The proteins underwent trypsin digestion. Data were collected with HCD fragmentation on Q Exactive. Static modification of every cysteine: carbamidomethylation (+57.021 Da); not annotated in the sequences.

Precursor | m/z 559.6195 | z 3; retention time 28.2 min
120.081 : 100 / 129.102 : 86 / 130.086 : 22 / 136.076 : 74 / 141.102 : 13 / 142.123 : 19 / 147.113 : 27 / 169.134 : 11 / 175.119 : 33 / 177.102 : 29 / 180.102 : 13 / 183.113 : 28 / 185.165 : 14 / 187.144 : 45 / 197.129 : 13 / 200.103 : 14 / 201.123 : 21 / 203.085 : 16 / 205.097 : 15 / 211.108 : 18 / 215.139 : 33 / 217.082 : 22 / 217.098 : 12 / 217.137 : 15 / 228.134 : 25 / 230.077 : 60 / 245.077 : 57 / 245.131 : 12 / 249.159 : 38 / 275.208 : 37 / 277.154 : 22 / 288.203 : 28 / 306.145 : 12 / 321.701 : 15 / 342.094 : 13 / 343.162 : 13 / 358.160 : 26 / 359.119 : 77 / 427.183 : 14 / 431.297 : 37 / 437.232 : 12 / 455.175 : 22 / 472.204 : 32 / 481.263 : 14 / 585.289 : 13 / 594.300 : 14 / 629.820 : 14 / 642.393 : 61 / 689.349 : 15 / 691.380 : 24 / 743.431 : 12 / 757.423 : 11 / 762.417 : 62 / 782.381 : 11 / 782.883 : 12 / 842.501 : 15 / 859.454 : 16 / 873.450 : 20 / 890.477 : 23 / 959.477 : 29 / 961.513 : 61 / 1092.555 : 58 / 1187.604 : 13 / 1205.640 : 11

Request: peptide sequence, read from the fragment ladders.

The 3+ precursor at m/z 559.6195 corresponds to a neutral mass of 1675.837 Da.

y series, reading in from the C-terminus, initial value water plus a proton (19.018):
y1 147.113: +128.095 = K
y2 275.208: +128.095 = K
y(n) 431.297: +156.089 = a gap (could be R, or G + V, in either order)
y(n) 691.380: +260.083 = a gap (could be E + M, in either order)
y(n) 762.417: +71.037 = A
y(n) 890.477: +128.060 = Q
y(n) 961.513: +71.036 = A
y(n) 1092.555: +131.042 = M
y(n) 1205.640: +113.085 = L/I
Interval from the last y ion to the full peptide (MH+): 471.20 = a gap, left open

In the b series, reading runs from the N-terminus and begins at a proton (1.007):
b2 228.134: +227.127 = a gap (could be A + R, or L/I + N, or Q + V, in either order)
b3 343.162: +115.028 = D
b4 472.204: +129.042 = E
b5 585.289: +113.085 = L/I

So far the sequence reads {227.127}DELMAQA{260.083}{156.089}KK, with masses in place of the unread parts. I and L are not distinguished.

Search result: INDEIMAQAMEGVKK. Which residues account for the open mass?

The gap of 227.127 is IN, calculated 227.127.
The gap of 260.083 is ME, calculated 260.083.
The gap of 156.089 is GV, calculated 156.090.
Peptide mass: 1675.827 Da (calculated).

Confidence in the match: 99%
Peak identities:
129.102,y1-H2O
130.086,y1-NH3
147.113,y1
211.108,b2-NH3
228.134,b2
275.208,y2
343.162,b3
358.160,int DEI
359.119,int NDE
431.297,y4
437.232,y8-NH3(2+)
455.175,b4-NH3
472.204,b4
481.263,y9(2+)
585.289,b5
691.380,y6
762.417,y7
782.381,y14(2+)
782.883,y14(2+) iso1
873.450,y8-NH3
890.477,y8
961.513,y9
1092.555,y10
1205.640,y11